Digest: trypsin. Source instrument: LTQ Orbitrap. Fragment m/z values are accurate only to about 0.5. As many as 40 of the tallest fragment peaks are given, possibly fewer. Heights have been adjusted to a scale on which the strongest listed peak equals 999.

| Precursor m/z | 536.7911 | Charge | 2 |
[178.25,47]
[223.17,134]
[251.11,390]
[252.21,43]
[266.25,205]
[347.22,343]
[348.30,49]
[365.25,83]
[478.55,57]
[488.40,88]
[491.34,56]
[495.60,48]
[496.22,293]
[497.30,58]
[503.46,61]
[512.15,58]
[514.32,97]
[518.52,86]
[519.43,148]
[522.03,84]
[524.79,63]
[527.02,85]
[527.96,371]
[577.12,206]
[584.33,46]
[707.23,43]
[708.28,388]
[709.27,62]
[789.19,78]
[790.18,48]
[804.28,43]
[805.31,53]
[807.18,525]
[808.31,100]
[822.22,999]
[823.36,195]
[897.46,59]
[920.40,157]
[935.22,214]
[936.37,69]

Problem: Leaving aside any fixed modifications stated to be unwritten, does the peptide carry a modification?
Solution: Yes, it has a heavy SILAC label on K9.

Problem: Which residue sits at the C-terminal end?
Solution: Lysine [K].

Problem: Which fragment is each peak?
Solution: 266.25 (y2+), 496.22 (y4+), 708.28 (y6+), 822.22 (y7+), 935.22 (y8+), 251.11 (b2+), 365.25 (b3+), 577.12 (b5+), 807.18 (b7+), 920.40 (b8+), 804.28 (y7-H2O+), 805.31 (y7-NH3+), 347.22 (b3-H2O+), 789.19 (b7-H2O+), 223.17 (a2+), 527.96 (precursor-H2O++), 497.30 (y4+ 13C), 709.27 (y6+ 13C), 808.31 (b7+ 13C), 823.36 (y7+ 13C), 936.37 (y8+ 13C)

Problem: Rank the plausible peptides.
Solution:
- HLNPDTELK(+6.02): 0.99

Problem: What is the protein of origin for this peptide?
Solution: Ribosome quality control complex subunit TCF25 (Tcf25, Q8R3L2), residues 184 to 192.

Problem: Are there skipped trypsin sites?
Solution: Zero.

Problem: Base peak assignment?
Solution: The ion at m/z 822.22 is y7+, corresponding to the last 7 residues (NPDTELK), charge 1+.